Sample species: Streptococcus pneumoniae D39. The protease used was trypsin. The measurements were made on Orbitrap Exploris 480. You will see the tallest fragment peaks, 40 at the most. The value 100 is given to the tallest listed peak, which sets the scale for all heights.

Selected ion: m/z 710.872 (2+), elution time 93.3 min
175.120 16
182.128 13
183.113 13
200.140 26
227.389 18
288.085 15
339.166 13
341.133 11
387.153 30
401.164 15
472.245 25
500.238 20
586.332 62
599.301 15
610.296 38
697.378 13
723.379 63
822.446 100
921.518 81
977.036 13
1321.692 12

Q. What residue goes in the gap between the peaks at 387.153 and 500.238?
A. Observed 113.085, residue mass 113.084, matched to leucine or isoleucine (L/I).

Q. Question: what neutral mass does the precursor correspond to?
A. With 1.00728 as the proton mass, (m/z − 1.00728) × 2 = 1419.729 Da.

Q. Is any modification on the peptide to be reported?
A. Negative.

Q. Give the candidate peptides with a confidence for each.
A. VGDDIVVLSYGQR [firm]

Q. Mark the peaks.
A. y1 175.120 | int(GDD) 288.085 | b4 387.153 | a5 472.245 | b5 500.238 | b6 599.301 | y5 610.296 | y6 723.379 | y7 822.446 | y8 921.518 | y12 1321.692

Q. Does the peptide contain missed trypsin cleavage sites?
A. Zero missed sites.

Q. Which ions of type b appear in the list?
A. b4, b5 and b6.

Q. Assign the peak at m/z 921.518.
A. For m/z 921.518, the assignment is y8: the last 8 residues (VVLSYGQR), charge 1+.